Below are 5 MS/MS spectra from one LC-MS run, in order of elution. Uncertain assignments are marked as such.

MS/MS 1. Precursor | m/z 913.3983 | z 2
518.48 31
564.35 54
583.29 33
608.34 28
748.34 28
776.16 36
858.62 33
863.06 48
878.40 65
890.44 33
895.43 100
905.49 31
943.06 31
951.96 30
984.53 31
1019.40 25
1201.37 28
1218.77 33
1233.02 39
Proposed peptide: ADTSLNNC[+71.0371]EGAAGSTSEK
Match confidence: weak
Competing matches: none
Neutral mass: 1824.782 Da
Peak labels: y(6) at 608.34; b(8) at 890.44; b(9) at 1019.40; b(12)-NH3 at 1201.37; b(12) at 1218.77

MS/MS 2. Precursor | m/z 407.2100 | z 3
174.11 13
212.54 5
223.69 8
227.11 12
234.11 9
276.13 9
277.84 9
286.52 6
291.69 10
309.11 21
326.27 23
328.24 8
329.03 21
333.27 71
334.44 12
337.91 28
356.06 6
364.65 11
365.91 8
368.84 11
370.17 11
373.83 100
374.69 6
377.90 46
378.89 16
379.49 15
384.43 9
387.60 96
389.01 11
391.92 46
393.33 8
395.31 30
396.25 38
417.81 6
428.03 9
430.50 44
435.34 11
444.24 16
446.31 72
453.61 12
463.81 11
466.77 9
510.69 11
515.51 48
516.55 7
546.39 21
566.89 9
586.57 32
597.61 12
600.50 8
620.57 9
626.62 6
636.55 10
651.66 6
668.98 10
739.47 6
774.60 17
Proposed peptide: SIHDFC[+71.0371]LVSK
Match confidence: strong
Competing matches: none
Protein match: Kunitz-type protease inhibitor 2 (SPINT2, O43291) | Neutral mass: 1218.608 Da
Peak labels: y(4)^2 at 223.69; b(4)^2 at 227.11; y(2) at 234.11; b(5)-H2O^2 at 291.69; y(3) at 333.27; y(6)^2 at 384.43; b(6)^2 at 387.60; b(4)-H2O or b(7)-H2O^2 at 435.34; b(7)^2 at 444.24; y(4) at 446.31; y(8)^2 at 510.69; y(9)^2 at 566.89; b(5) at 600.50; y(5) at 620.57

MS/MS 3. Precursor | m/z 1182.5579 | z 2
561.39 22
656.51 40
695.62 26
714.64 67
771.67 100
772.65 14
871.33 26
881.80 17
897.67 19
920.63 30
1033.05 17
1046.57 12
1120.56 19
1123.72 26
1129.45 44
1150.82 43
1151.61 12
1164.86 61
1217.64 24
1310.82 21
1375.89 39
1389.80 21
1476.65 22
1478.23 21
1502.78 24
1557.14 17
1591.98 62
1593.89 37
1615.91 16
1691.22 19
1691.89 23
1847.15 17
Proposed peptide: EGC[+71.0371]EAIVDTGTSLM[+15.9949]VGPVDEVR
Match confidence: strong
Competing matches: none
Protein match: Cathepsin D (CTSD, P07339) | Neutral mass: 2363.101 Da
Peak labels: b(5) at 561.39; b(6)-H2O at 656.51; y(6) at 714.64; y(7) at 771.67; y(7)+i at 772.65; b(10) at 1046.57; y(11) at 1217.64; y(13) at 1375.89; b(14)-H2O or y(14) at 1476.65; y(15) at 1591.98; b(15) at 1593.89; y(16) at 1691.22; b(18) at 1847.15

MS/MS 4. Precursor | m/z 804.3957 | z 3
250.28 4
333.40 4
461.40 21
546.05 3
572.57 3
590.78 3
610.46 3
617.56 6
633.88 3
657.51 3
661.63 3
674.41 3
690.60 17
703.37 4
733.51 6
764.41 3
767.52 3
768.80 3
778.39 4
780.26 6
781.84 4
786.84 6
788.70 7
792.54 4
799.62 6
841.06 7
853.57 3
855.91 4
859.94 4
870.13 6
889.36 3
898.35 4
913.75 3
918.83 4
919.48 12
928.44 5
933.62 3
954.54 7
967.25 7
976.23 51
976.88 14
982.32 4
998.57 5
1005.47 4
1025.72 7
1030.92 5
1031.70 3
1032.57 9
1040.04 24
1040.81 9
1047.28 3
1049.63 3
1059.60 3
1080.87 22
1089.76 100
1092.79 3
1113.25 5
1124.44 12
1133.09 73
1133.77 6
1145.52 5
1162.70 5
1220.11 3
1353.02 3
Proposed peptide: HPSVESVVQC[+71.0371]EIDEDVIQVSK
Match confidence: strong
Competing matches: none
Protein match: Spermidine synthase (SRM, P19623) | Neutral mass: 2410.165 Da
Peak labels: y(3) at 333.40; y(4) at 461.40; b(11)^2 at 633.88; b(12)^2 at 690.60; b(15)^2 at 870.13; b(16)^2 at 919.48; b(17)^2 at 976.23; y(9) at 1032.57; b(18)^2 at 1040.04; b(19)-H2O^2 or y(19)-NH3^2 at 1080.87; b(20)-H2O^2 at 1124.44; b(20)^2 at 1133.09

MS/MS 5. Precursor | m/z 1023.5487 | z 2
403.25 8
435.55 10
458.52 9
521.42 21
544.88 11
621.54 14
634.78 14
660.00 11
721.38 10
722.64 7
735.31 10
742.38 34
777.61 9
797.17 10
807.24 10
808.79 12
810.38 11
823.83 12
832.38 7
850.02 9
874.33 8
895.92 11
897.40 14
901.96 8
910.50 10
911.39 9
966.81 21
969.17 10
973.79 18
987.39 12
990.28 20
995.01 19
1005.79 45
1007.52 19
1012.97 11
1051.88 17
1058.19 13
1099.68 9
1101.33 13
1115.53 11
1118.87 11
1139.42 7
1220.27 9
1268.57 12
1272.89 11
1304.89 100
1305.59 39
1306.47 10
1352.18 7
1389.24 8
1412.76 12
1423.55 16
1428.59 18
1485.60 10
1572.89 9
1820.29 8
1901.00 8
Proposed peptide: ILIDTGEPAIPEYISC[+71.0371]LK
Match confidence: strong
Competing matches: none
Protein match: Endoribonuclease LACTB2 (LACTB2, Q53H82) | Neutral mass: 2045.083 Da
Peak labels: y(4) at 521.42; b(7) at 742.38; b(9) or y(16)^2 at 910.50; b(10)-H2O at 1005.79; y(11) at 1304.89; b(13) at 1412.76; y(16) at 1820.29

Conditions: Sample: Homo sapiens. Sample details: strain: PC-3; material: cells; health: lung adenocarcinoma. Peptides were generated by digestion with trypsin. Measured on LTQ Orbitrap (CID). Expect fragment mass errors of up to 0.5 m/z.